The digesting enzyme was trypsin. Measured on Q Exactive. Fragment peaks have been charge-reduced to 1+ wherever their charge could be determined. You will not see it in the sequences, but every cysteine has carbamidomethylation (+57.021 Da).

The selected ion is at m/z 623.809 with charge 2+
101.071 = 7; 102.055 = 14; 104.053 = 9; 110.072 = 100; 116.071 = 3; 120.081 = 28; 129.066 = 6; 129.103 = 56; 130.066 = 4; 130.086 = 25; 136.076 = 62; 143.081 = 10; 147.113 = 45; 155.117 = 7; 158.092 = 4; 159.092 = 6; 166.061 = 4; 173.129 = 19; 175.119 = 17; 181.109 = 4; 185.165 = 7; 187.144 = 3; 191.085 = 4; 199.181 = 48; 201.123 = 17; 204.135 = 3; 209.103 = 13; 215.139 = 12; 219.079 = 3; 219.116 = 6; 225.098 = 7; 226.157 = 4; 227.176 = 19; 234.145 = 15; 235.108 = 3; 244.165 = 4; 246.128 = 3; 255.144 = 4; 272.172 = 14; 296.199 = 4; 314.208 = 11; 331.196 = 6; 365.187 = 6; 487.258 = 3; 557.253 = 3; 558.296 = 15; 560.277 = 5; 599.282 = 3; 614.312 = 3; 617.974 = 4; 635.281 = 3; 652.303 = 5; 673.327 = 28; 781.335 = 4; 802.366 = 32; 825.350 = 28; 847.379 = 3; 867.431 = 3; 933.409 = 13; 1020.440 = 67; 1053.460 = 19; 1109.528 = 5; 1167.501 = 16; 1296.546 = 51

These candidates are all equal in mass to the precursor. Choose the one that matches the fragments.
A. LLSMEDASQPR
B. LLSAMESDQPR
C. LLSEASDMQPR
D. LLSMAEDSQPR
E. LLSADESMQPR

A - LLSMEDASQPR. Compare the matched b and y ions: 11 for A, 7 for B, 7 for C, 9 for D and 7 for E.

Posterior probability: 0.99
Annotation: immonium Q = 101.07, immonium E = 102.06, immonium M = 104.05, y1-17 = 158.09, y1 = 175.12, a2 = 199.18, b2 = 227.18, y2-17 = 255.14, y2 = 272.17, b3-18 = 296.20, b3 = 314.21, y4 = 487.26, y5 = 558.30, y6 = 673.33, y7 = 802.37, b8 = 847.38, y8 = 933.41, y9 = 1020.44